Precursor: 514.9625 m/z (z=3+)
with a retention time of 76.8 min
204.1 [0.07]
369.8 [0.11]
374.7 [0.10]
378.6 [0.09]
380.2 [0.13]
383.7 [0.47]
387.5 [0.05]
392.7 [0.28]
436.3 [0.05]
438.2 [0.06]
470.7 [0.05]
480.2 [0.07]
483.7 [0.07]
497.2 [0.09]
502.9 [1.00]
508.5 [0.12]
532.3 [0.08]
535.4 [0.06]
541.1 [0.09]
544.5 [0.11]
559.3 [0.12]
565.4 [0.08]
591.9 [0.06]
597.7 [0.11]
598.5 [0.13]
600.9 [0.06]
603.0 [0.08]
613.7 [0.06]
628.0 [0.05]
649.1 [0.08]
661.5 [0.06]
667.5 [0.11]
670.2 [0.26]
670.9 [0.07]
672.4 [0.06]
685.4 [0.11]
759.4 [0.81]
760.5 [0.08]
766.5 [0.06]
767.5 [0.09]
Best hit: ENVIQTVSLELLGK [99%]
Elemental formula: C68H119N17O23
Theoretical neutral mass: 1541.8665 Da
Error: -0.5 ppm
Matched intensity: 54%
Backbone bonds with an ion: 8 of 13
Observed mass: 1541.866 Da
Residues whose order the peaks leave open: E1-V3, E10-L12, G13-K14
Fragment annotation: 204.1 (y2), 380.2 (y7++), 383.7 (b7-H2O++), 392.7 (b7++), 436.3 (b8++), 438.2 (b4-H2O), 480.2 (y9++), 483.7 (b9-H2O++), 544.5 (y10++), 559.3 (y5), 600.9 (y11++), 661.5 (b12-H2O++), 667.5 (b6-H2O), 670.2 (b12++), 672.4 (y6), 685.4 (b6), 759.4 (y7), 760.5 (y7 M+1), 766.5 (b7-H2O)

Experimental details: This one is from Clostridioides difficile 630. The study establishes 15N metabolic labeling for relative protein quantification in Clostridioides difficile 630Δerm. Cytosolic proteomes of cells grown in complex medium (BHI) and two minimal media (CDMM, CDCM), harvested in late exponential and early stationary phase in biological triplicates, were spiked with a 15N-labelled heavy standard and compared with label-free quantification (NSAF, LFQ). The proteins had been digested by trypsin. The instrument in this experiment was LTQ Orbitrap Velos; ions were fragmented by CID. Low-resolution MS/MS; allow 0.5 m/z on fragment masses.